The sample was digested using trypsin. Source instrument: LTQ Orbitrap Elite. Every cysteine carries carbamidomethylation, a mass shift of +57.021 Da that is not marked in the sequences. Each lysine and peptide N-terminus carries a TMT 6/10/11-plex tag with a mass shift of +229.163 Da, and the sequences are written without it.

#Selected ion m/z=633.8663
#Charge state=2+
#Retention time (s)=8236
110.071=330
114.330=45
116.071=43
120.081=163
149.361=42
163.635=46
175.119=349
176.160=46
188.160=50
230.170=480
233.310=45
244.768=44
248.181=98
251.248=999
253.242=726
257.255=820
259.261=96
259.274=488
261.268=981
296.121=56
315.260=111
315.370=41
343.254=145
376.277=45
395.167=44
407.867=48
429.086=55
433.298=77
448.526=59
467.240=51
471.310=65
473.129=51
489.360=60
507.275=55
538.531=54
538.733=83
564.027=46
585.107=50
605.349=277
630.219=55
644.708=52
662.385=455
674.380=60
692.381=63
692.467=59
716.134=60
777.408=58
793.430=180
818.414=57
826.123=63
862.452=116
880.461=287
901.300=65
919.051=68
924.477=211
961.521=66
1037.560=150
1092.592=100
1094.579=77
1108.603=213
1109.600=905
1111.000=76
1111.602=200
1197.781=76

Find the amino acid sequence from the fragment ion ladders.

Taking the precursor at m/z 633.8663 with its charge of 2+, we get a neutral mass of 1265.718 Da.

The y ladder begins at 19.018 (water plus a proton) and is read from the C-terminus:
y1 175.119: +156.101 = R
y(n) 662.385: +487.266 = a stretch that the mass alone does not identify
y(n) 777.408: +115.023 = D
y(n) 924.477: +147.069 = F
From the end of the y ladder to the whole peptide (MH+): 342.25 = L/I with the terminal +229.16

b ladder (N-terminus first), start = proton (1.007):
b1 343.254: +342.247 = L/I with the terminal +229.16
b3 605.349: +262.095 = a gap (could be D + F, or M + M, in either order)
b4 692.381: +87.032 = S
b5 793.430: +101.049 = T
b6 880.461: +87.031 = S
End of the b ladder to MH+ - H2O: 368.25 = a stretch that the mass alone does not identify

The complement of y 175.119 lies 212.15 from b 880.461: a gap (could be L/I + V, in either order)

These singly charged ions give only part of the sequence: LFDSTS{212.15}R. L is written for L/I.

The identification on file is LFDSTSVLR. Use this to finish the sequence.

212.15 = VL (calculated 212.152)
Its calculated mass is 1265.718 Da, and the precursor gives 1265.718.

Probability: 99%
Matched peaks: 120.081 (imm. F), 175.119 (y1), 230.170 (cleaved tag), 315.260 (a1), 343.254 (b1), 605.349 (b3), 662.385 (y6), 692.381 (b4), 777.408 (y7), 793.430 (b5), 862.452 (b6-H2O), 880.461 (b6), 924.477 (y8), 961.521 (b7-H2O)